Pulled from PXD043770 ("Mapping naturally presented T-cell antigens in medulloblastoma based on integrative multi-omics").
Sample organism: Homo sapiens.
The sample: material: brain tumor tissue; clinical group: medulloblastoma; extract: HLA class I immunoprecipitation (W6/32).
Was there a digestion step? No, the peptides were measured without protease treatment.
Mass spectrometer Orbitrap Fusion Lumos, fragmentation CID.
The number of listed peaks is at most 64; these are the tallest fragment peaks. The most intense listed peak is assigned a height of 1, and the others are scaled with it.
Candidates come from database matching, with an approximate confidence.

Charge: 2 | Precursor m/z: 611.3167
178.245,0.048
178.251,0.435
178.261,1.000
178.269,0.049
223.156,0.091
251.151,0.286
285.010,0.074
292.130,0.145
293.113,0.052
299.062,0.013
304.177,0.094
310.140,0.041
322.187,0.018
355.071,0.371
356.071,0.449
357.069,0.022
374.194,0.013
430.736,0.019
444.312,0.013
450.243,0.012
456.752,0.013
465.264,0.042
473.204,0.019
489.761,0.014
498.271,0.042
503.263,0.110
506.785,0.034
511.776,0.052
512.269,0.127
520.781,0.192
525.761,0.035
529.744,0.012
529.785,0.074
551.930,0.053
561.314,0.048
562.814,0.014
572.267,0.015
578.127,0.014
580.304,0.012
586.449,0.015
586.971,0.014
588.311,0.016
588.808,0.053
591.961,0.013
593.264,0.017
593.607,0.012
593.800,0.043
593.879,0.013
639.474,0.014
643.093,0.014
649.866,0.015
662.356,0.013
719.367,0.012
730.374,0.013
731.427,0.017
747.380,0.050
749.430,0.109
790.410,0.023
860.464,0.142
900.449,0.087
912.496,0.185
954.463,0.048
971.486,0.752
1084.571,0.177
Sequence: HLAKEGLYQY (high)
PTMs: none | Chemical formula: C57H84N14O16 | Monoisotopic mass: 1220.6190 Da | Intensity explained: 42% | Taxon: Homo sapiens
What each peak is: 223.16 (a2), 251.15 (b2), 292.13 (y2-H2O), 293.11 (y2-NH3), 304.18 (b3-H2O), 310.14 (y2), 322.19 (b3), 456.75 (b8^2), 473.20 (y3), 511.78 (b9-H2O^2), 512.27 (b9-NH3^2), 520.78 (b9^2), 561.31 (b5-H2O), 731.43 (b7-H2O), 749.43 (b7), 900.45 (y7), 912.50 (b8), 954.46 (y8-NH3), 971.49 (y8), 1084.57 (y9)